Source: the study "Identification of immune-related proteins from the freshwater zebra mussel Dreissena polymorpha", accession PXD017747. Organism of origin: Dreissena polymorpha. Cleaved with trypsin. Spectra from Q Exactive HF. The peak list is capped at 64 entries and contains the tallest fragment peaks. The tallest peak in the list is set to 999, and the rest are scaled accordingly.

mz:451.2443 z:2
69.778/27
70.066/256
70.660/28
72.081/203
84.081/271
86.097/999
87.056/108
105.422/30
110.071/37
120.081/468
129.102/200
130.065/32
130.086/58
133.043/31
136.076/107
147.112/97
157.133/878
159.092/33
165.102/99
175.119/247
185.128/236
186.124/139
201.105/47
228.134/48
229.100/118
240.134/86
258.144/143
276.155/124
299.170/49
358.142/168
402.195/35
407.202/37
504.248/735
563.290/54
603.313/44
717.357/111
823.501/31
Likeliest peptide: ALNVPMEK
Confidence: 99%
PTMs: none; Chemical formula: C39H68N10O12S; Precursor error: +0.2 ppm; Matched intensity: 76%; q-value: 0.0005; Organism: Dreissena polymorpha; Measured neutral mass: 900.474 Da; Order taken from the database: A1-L2, P5-M6
Peak annotations: y1 147.11; y2 276.16; y4 504.25; y5 603.31; y6 717.36; b2 185.13; b3 299.17; y1-18 129.10; y1-17 130.09; y2-18 258.14; a2 157.13; int. PM-28 201.11; int. LN 228.13; int. PM 229.10; int. PME 358.14; imm P 70.07; imm V 72.08; imm K-17 84.08; imm L/I 86.10; imm N 87.06